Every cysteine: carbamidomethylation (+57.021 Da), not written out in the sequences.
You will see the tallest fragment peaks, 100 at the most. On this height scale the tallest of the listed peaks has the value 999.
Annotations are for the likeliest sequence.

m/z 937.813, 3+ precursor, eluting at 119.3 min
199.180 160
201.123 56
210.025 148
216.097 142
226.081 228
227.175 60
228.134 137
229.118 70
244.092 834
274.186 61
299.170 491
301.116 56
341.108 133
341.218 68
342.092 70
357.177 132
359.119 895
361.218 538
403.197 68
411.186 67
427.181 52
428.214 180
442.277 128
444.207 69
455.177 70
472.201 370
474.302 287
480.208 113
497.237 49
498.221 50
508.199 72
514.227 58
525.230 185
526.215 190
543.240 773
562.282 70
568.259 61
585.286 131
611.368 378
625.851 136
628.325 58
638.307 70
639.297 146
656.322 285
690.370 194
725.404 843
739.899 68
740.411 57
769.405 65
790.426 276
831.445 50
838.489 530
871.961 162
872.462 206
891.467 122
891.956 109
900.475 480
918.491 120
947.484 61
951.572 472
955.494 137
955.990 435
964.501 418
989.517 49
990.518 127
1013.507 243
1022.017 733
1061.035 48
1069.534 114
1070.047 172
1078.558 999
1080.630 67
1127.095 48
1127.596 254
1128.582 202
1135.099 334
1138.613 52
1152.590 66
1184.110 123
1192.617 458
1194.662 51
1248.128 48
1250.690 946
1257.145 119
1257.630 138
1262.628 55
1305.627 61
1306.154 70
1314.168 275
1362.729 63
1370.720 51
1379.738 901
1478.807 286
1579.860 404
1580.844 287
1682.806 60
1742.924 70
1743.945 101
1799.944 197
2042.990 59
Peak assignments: 274.186: y2 +VR, 361.218: y3 +S, 474.302: y4 +L, 611.368: y5 +H, 725.404: y6 +N, 838.489: y7 +I, 951.572: y8 +L, 1250.690: y11 +GNQ, 625.851: y11^2+, 1379.738: y12 +E, 690.370: y12^2+, 1478.807: y13 +V, 739.899: y13^2+, 1579.860: y14 +T, 790.426: y14^2+, 1742.924: y15 +Y, 871.961: y15^2+, 1799.944: y16 +G, 900.475: y16^2+, 964.501: y17^2+ +Q, 2042.990: y18 +D, 1022.017: y18^2+, 1078.558: y19^2+ +L, 1135.099: y20^2+ +I, 1192.617: y21^2+ +D, 1257.145: y22^2+ +E, 1314.168: y23^2+ +N, 1370.720: y24^2+ +I, 299.170: b3 +AIN, 428.214: b4 +E, 543.240: b5 +D, 656.322: b6 +I, 769.405: b7 +L, 1069.534: b10 +DQG, 1362.729: y12-NH3, 891.467: y16-H2O^2+, 891.956: y16-NH3^2+, 955.494: y17-H2O^2+, 955.990: y17-NH3^2+, 1013.507: y18-NH3^2+, 1070.047: y19-NH3^2+, 1184.110: y21-NH3^2+, 1248.128: y22-H2O^2+, 1305.627: y23-NH3^2+, 411.186: b4-NH3, 525.230: b5-H2O, 526.215: b5-NH3, 638.307: b6-H2O, 639.297: b6-NH3, 628.325: a6, 199.180: internal IL-CO, 201.123: internal TV, 216.097: internal NE-CO, 226.081: internal NE-H2O, 227.175: internal IL, 228.134: internal IN, 229.118: internal DI, 244.092: internal NE, 301.116: internal DQG, 341.108: internal NED-H2O, 341.218: internal LIN, 357.177: internal INE, 359.119: internal NED, 472.201: internal INED, 872.462: y15^2+ 13C
Best candidate: AINEDILDQGYTVEGNQLINHLSVR (confidence 99%)
Modifications: none | Molecular formula: C121H195N35O42 | Calculated monoisotopic mass: 2810.4199 Da | Explained intensity: 85% | Backbone bonds with an ion: 21 of 24 | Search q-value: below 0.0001 | Source protein: Secreted protein (PA3611, Q9HY15) | Residues: 45-69 | Neutral mass: 2810.417 Da | Stretches of unproven order: G15-Q17, V24-R25

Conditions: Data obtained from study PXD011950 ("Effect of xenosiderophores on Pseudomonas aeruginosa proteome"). Species of origin: Pseudomonas aeruginosa PAO1. The proteins underwent trypsin digestion. Instrument of acquisition: Q Exactive.